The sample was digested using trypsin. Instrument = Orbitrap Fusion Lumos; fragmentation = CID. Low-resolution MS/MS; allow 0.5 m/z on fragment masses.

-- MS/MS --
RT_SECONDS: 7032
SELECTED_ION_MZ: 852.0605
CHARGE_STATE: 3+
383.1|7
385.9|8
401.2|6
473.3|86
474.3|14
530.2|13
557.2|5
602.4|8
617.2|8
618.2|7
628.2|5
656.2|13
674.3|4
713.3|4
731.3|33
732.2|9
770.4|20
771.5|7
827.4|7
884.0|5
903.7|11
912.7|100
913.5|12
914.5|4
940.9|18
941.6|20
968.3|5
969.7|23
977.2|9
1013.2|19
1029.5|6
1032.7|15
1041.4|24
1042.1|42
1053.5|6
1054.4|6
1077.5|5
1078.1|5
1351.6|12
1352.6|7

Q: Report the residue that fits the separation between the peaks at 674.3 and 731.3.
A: The step is 57.0; glycine (G) has residue mass 57.0 and matches it.

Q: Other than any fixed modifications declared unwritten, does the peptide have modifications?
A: Yes, modified as follows: acetylation on the N-terminus and a TMT 6/10/11-plex tag on K25.

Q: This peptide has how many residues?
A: The peptide has 25 residues.

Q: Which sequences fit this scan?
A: {"[Acetyl]-AESAESGGPPGAQDSAADSGPAEPK[TMT6plex]": 0.99}

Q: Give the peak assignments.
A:
ion	m/z
y(17)²⁺	912.7
y(2)	473.3
b(8)	731.3
b(23)²⁺	1041.4
y(19)²⁺	969.7
y(5)	770.4
y(20)²⁺	1013.2
y(18)²⁺	940.9
b(23)-H2O²⁺	1032.7
y(2) M+1	474.3
b(5)	530.2
b(7)-H2O	656.2
b(22)²⁺	977.2
b(8) M+1	732.2
y(5)²⁺	385.9
b(6)	617.2
y(3)	602.4
y(6)	827.4
b(4)-H2O	383.1
y(5) M+1	771.5
b(4)	401.2
y(8)	1029.5
b(12)	1053.5
b(20)-H2O²⁺	884.0
y(21)²⁺	1077.5
b(8)-H2O	713.3
b(7)	674.3

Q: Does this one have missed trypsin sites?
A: No missed cleavages.

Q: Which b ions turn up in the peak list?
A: b4, b5, b6, b7, b8, b12, b22 and b23.

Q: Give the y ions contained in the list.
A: y2, y3, y5, y6, y8, y17, y18, y19, y20 and y21.

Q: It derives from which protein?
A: Ubiquilin-1 (Ubqln1, Q9JJP9), residues 2 to 26.